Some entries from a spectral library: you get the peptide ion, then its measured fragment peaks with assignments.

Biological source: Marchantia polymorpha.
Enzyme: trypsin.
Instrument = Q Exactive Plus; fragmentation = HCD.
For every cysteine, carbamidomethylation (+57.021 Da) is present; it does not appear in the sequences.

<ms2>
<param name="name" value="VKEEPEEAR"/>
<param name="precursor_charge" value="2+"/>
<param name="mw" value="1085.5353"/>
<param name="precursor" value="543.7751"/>
<Mz>129.102 859.378 601.293 494.240 730.335 326.182 228.170 246.155 175.119 841.374 485.726 357.213 415.180 286.140 343.207 183.149 240.134 387.188 327.201 486.251 211.144 712.334 214.118 535.261 375.198 186.124 842.364 339.203 584.268 259.092 147.113 534.772 169.097 369.176 513.314 283.176 122.081 445.274 1067.883 228.135</Mz>
<i>1000 696 411 352 195 179 148 119 118 70 70 67 64 53 38 37 35 34 34 34 34 31 28 28 27 25 24 24 22 21 20 19 19 18 18 17 17 17 17 16</i>
<ion>"" "y7+" "y5+" "y8++" "y6+" "" "b2+" "y2+" "y1+" "y7-H2O+" "y8-NH3++" "b3+" "" "" "" "" "" "internal-KEE" "" "b4+" "b2-NH3+" "" "" "p-NH3++" "y3+" "" "" "b3-H2O+" "y5-NH3+" "internal-EE" "" "p-H2O++" "" "internal-KEE-H2O" "" "" "" "" "" ""</ion>
</ms2>
Estimated confidence: confident

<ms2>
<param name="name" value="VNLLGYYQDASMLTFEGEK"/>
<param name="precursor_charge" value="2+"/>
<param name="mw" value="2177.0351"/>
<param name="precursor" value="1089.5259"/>
<Mz>214.118 327.201 1738.760 1518.672 1355.611 710.333 1227.552 1112.524 609.286 1041.490 823.416 333.175 1681.740 136.075 954.456 1338.590 462.218 615.350 341.217 228.134 1851.855 643.343 660.369 395.265 544.275 282.181 147.112 452.285 384.222 398.239 440.285 480.279 445.244 412.290 199.180 497.308 632.376 547.288 197.092 299.207</Mz>
<i>1000 910 454 409 283 263 256 196 194 179 169 155 147 141 114 114 111 94 92 83 83 77 76 74 65 59 58 56 54 54 52 51 50 50 49 49 47 47 46 44</i>
<ion>"b2+" "b3+" "y15+" "y13+" "" "y6+" "y11+" "y10+" "y5+" "y9+" "y7+" "y3+" "y14+" "immonium Y" "y8+" "b12-NH3+" "y4+" "" "internal-NLL" "internal-NL" "y16+" "b6-NH3+" "b6+" "" "" "" "y1+" "" "" "internal-NLLG" "b4+" "b5-NH3+" "" "a4+" "" "b5+" "a6+" "" "b2-NH3+" "a3+"</ion>
</ms2>
Estimated confidence: confident

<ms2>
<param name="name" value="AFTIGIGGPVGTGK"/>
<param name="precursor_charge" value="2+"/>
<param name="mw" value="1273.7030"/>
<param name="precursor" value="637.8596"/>
<Mz>842.471 672.367 302.149 320.160 120.081 219.112 191.118 187.144 785.447 362.202 615.346 955.555 1056.601 558.325 387.238 233.165 215.139 201.123 173.128 1013.493 472.255 1012.493 377.182 147.113 831.467 204.134 415.233 272.160 129.102 169.133 960.511 157.133 136.076 344.194 490.266 305.182 824.460 197.128 270.181 143.117</Mz>
<i>1000 769 394 388 341 329 282 255 216 210 196 190 147 143 124 122 103 97 92 89 87 78 77 75 74 74 73 70 67 61 61 60 57 56 55 55 54 53 51 48</i>
<ion>"y10+" "y8+" "b3-H2O+" "b3+" "immonium F" "b2+" "a2+" "internal-TI-CO" "y9+" "y4+" "y7+" "y11+" "y12+" "y6+" "" "" "internal-TI" "" "" "" "b5-H2O+" "" "" "y1+" "" "y2+" "b4-H2O+" "internal-TIG" "y1-H2O+" "internal-PV-CO" "" "" "" "y4-H2O+" "b5+" "y3+" "y10-H2O+" "internal-PV" "" ""</ion>
</ms2>
Estimated confidence: confident